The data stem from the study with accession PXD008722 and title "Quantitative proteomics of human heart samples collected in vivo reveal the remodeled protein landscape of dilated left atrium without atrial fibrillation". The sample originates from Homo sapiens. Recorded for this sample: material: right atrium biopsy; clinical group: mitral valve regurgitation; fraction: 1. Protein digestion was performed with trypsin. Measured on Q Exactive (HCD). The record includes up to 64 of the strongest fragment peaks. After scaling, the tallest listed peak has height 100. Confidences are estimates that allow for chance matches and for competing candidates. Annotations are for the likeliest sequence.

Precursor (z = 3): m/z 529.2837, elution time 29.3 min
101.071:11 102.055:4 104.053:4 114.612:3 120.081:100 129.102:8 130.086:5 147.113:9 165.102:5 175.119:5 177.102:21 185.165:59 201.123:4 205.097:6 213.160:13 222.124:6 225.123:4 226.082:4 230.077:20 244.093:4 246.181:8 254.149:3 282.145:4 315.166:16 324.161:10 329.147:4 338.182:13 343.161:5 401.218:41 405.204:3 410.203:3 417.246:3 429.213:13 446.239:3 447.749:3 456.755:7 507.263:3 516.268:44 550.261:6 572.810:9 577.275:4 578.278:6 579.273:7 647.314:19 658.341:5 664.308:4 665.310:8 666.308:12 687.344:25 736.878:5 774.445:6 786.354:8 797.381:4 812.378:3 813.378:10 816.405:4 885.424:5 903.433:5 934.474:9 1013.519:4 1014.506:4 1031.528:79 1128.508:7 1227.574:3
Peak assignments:
mz,ion
147.113,y1 +K
246.181,y2 +V
774.445,y7
934.474,y8 +C(+57.02)
1031.528,y9 +P
516.268,y9^2
572.810,y10^2 +I
687.344,y13^2 +GGD
736.878,y14^2 +V
213.160,b2 +LV
129.102,y1-H2O
130.086,y1-NH3
1013.519,y9-H2O
1014.506,y9-NH3
507.263,y9-H2O^2
185.165,a2
230.077,int. GGD
329.147,int. VGGD
343.161,int. GGDI
102.055,E immonium
Shortlist: {"LVGGDIPC(+57.02)SGRVEVK": 0.99}
Modified residues: carbamidomethylation on C8; Molecular formula: C67H116N20O22S; Calculated monoisotopic mass: 1584.8294 Da; Mass error: -0.1 ppm; Protein: Scavenger receptor cysteine-rich type 1 protein M130 (CD163, Q86VB7); Residues: 480-494; Organism: Homo sapiens; Residues the ladder does not order: G3-D5, S9-E13